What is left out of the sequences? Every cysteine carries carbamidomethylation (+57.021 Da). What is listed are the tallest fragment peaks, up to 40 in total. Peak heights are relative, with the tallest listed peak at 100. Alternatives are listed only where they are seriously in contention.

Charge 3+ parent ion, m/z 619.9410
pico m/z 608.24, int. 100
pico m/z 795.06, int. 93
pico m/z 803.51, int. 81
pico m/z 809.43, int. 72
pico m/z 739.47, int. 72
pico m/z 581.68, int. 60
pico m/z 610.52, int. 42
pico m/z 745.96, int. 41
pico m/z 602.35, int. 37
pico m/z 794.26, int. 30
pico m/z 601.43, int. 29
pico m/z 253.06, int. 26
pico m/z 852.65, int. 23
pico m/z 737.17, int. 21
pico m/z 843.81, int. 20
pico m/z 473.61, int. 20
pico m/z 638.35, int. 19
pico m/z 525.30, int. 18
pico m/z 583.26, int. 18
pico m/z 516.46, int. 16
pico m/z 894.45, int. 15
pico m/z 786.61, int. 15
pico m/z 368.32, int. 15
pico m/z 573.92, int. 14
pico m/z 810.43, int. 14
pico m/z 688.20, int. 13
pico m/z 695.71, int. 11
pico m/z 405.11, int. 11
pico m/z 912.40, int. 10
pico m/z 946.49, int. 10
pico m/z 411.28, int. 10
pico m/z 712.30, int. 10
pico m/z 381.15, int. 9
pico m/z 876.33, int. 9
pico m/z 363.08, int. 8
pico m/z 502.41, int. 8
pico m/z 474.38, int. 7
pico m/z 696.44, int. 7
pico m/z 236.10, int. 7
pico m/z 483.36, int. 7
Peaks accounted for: 236.10: b2-NH3+, 253.06: b2+, 363.08: b3-H2O+, 368.32: y3+, 381.15: b3+, 473.61: y8++, 483.36: y4+, 516.46: b9-H2O++, 525.30: b9++, 573.92: y10++ or b10++, 581.68: y15+++, 583.26: b5+, 638.35: y11++, 688.20: b12++, 695.71: y12++, 712.30: y6+ or b6+, 739.47: y13++, 745.96: b13++, 786.61: b14-H2O++, 803.51: y14++, 809.43: y7+, 810.43: y7+ 13C, 852.65: b15++, 894.45: b8-H2O+, 912.40: b8+, 946.49: y8+
Match: DHQSDESIHPNDDVNK[Label:13C(6)15N(2)]
Confidence: very strong
Modified residues: a heavy SILAC label on K16
Monoisotopic mass: 1856.8016 Da
Source protein: Fumarate hydratase class II (fumC, A0A0H3K979)
Protein's organism: Staphylococcus aureus
Precursor neutral mass: 1856.801 Da

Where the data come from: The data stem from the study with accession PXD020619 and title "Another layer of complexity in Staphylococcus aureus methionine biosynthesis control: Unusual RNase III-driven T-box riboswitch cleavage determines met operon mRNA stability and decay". Origin (species): Staphylococcus aureus subsp. aureus str. Newman. Sample conditions: strain: Newman; material: cells; medium: chemically defined medium without methionine; treatment: methionine addition after methionine deprivation; dose: 10 mM methionine. The proteins were cleaved with trypsin. MS2 resolution: low (0.5 m/z tolerance).